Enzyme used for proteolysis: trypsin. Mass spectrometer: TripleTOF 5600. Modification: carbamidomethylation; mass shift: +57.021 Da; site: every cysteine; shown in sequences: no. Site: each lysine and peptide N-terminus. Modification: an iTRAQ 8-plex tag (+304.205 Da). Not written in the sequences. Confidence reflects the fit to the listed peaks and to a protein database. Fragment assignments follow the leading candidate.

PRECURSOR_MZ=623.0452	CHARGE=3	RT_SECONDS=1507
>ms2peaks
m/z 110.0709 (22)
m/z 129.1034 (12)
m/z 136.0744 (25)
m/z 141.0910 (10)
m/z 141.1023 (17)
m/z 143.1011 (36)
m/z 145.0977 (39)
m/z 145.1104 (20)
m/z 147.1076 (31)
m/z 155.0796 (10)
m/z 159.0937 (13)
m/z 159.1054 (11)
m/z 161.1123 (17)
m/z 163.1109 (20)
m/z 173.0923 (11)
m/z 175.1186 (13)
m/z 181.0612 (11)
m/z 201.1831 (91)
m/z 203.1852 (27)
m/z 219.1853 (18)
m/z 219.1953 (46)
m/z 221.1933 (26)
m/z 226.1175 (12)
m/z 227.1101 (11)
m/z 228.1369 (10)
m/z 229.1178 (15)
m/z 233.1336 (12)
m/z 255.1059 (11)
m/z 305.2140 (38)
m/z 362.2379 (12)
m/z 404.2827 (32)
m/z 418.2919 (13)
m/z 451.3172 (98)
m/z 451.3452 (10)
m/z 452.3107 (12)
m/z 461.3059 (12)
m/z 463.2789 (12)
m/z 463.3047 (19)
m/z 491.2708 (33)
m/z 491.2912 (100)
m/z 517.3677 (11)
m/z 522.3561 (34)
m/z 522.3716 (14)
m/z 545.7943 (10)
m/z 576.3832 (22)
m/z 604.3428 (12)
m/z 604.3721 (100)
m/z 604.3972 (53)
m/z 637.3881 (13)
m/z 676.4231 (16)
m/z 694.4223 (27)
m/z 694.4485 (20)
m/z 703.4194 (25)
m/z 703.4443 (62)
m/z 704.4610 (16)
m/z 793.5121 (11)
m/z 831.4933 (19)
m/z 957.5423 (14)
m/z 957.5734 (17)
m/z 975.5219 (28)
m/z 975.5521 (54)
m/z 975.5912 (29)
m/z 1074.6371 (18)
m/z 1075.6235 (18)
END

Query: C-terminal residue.
Lysine, K.

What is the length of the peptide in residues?
Residue count: 12.

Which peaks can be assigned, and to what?
159.0937  imm W
305.2140  cleaved tag
451.3172  y1
463.3047  a1
491.2912  b1
522.3561  y2
576.3832  a2
604.3721  b2
676.4231  y4-H2O
694.4485  y4
703.4443  b3
793.5121  y5
831.4933  b4
957.5423  b6-H2O
975.5521  b6
1074.6371  b7

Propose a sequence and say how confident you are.
- WIVQSGVVATAK: 99%

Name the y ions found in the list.
y1, y2, y4 and y5.

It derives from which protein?
Legume lectin domain-containing protein (Ahy_A07g036498, A0A445CGD5), residues 158 to 169.

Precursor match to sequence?
m/z (calc) = 623.0469; error = -2.7 ppm.